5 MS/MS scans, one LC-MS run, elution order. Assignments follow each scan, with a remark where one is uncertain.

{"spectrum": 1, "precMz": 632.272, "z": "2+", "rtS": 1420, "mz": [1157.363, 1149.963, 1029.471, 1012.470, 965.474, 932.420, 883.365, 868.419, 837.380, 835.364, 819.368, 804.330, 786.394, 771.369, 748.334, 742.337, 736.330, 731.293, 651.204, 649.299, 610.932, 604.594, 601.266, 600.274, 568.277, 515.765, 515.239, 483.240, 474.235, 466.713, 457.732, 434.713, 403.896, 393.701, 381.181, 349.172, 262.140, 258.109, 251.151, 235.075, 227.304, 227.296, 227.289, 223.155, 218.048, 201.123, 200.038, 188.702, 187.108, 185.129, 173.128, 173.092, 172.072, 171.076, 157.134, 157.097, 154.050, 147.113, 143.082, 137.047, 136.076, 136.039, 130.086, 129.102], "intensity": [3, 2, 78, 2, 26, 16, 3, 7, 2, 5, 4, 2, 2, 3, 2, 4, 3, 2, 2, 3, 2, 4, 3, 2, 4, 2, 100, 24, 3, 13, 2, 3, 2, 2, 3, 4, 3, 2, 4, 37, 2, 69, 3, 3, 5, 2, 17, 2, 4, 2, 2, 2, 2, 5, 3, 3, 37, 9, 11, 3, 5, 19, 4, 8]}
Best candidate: SM[Oxidation]PPSFGYSM[Oxidation]K
How sure: confident, 99%
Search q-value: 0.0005
Protein match: Integrin alpha-V (ITGAV, P06756)
Observed mass: 1262.529 Da
Order not fixed by the main ion series: S1-M2, G7-Y8, S9-M10
Peak labels: 129.102 is y(1)-18, 130.086 is y(1)-17, 136.076 is imm. Y, 147.113 is y(1), 171.076 is b(2)-64, 235.075 is b(2), 381.181 is y(3), 434.713 is y(8)-64^2, 466.713 is y(8)^2, 483.240 is y(9)-64^2, 515.239 is y(9)^2, 600.274 is precursor-64^2, 601.266 is y(5), 649.299 is internal PPSFGY, 748.334 is y(6), 771.369 is y(7)-64, 819.368 is b(8)-64, 835.364 is y(7), 868.419 is y(8)-64, 883.365 is b(8), 932.420 is y(8), 965.474 is y(9)-64, 1029.471 is y(9)

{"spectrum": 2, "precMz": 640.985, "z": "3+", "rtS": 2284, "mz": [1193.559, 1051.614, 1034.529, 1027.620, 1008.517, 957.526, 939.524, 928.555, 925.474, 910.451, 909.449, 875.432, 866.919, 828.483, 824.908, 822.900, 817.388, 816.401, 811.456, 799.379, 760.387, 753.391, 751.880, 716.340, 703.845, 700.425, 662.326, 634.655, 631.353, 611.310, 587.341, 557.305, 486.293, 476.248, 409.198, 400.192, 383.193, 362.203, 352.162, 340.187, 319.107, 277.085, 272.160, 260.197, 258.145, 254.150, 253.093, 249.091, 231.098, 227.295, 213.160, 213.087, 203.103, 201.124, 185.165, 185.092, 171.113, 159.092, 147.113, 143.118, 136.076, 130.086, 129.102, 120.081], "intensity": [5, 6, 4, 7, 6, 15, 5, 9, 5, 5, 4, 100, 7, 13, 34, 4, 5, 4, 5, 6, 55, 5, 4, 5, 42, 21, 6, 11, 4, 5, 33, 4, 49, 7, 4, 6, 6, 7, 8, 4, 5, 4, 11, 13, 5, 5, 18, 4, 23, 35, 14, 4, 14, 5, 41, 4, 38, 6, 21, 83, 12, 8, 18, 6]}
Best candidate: VIGNM[Oxidation]GQTM[Oxidation]EQLTPELK
How sure: confident, 99%
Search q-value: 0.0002
Protein match: Apolipoprotein B-100 (APOB, P04114)
Observed mass: 1919.933 Da
Order not fixed by the main ion series: V1-I2, G3-Q7, P14-E15
Peak labels: 129.102 is y(1)-18, 130.086 is y(1)-17, 147.113 is y(1), 185.165 is a(2), 213.160 is b(2), 260.197 is y(2), 319.107 is internal GNM[Oxidation], 340.187 is internal PEL, 486.293 is y(4), 587.341 is y(5), 700.425 is y(6), 716.340 is b(7), 753.391 is b(8)-64, 799.379 is b(8)-18, 811.456 is y(7)-17, 817.388 is b(8), 828.483 is y(7), 939.524 is y(8)-18, 957.526 is y(8)

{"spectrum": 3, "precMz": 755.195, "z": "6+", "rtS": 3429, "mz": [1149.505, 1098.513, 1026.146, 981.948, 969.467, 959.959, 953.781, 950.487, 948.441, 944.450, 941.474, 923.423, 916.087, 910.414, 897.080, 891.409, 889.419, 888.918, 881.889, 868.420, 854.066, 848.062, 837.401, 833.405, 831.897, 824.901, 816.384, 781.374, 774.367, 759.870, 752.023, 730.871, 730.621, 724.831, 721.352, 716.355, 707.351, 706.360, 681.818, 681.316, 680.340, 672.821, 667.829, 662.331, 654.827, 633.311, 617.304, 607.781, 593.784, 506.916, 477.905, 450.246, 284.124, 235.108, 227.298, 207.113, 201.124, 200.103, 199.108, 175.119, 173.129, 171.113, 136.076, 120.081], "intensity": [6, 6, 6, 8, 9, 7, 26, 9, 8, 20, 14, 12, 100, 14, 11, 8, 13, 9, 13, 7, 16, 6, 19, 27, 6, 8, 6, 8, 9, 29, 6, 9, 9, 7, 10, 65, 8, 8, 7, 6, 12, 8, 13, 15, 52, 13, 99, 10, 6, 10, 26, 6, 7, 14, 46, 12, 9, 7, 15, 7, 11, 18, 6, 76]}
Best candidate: no peptide assigned
Observed mass: 4525.126 Da

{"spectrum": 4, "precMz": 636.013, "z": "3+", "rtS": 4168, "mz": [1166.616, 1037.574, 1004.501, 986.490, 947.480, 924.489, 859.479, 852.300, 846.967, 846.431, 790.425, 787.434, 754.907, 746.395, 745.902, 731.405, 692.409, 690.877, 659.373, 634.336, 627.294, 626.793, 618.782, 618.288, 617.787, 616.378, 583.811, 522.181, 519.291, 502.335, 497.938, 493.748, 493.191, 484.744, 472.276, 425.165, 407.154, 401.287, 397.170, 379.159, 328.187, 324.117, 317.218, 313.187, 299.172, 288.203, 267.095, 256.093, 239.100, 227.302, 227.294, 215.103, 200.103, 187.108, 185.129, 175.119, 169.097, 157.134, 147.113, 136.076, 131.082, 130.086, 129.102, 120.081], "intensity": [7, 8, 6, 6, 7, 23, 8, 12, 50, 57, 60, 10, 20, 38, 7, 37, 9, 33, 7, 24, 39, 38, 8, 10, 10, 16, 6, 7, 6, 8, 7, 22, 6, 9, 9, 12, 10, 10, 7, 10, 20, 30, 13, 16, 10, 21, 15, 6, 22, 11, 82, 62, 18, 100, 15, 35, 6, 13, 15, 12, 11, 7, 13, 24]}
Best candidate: not identified
Observed mass: 1905.017 Da
Seems to contain ions of: DVLAQITELHQNLDGLK (3+, m/z 636.35): 147.113 is y(1), 215.103 is b(2), 317.218 is y(3), 328.187 is b(3), 659.373 is y(6), 787.434 is y(7), 924.489 is y(8), 1037.574 is y(9), 1166.616 is y(10)

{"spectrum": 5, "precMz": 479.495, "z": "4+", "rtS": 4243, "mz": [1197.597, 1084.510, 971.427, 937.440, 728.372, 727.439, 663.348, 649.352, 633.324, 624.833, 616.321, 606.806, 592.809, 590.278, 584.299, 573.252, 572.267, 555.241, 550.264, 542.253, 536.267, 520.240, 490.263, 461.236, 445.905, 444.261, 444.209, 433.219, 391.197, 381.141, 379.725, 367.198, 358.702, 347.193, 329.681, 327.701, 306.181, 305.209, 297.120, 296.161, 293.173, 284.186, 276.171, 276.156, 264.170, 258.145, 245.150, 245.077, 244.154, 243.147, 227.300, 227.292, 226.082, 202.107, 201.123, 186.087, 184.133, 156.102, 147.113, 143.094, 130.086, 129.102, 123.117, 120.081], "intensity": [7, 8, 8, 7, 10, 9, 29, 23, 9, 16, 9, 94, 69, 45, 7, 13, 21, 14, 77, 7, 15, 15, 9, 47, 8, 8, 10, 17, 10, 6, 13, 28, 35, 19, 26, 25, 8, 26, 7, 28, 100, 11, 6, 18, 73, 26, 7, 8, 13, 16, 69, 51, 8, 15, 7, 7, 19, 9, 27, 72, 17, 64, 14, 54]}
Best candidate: KFDEFFRELLENAEK
How sure: confident, 99%
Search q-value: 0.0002
Protein match: Glypican-6 (GPC6, Q9Y625)
Observed mass: 1913.951 Da
Order not fixed by the main ion series: K1-F2, F6-E8
Peak labels: 120.081 is imm. F, 129.102 is y(1)-18, 130.086 is y(1)-17, 147.113 is y(1), 258.145 is y(2)-18, 276.156 is y(2), 276.171 is b(2), 347.193 is y(3), 391.197 is b(3), 433.219 is internal FRE, 444.209 is y(4)-17, 461.236 is y(4), 520.240 is b(4), 550.264 is b(8)^2, 572.267 is y(5)-18, 573.252 is y(5)-17, 590.278 is y(5), 606.806 is b(9)^2, 616.321 is y(10)-17^2, 624.833 is y(10)^2, 663.348 is b(10)^2

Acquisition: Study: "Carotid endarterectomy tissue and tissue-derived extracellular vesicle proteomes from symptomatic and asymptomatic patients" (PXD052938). Biological source: Homo sapiens. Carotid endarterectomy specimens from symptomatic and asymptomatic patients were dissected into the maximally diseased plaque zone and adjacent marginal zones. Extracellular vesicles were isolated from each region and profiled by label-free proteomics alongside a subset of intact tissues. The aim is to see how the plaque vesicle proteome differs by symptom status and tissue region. Enzyme used for proteolysis: trypsin. Run on Orbitrap Exploris 480, fragmented with HCD.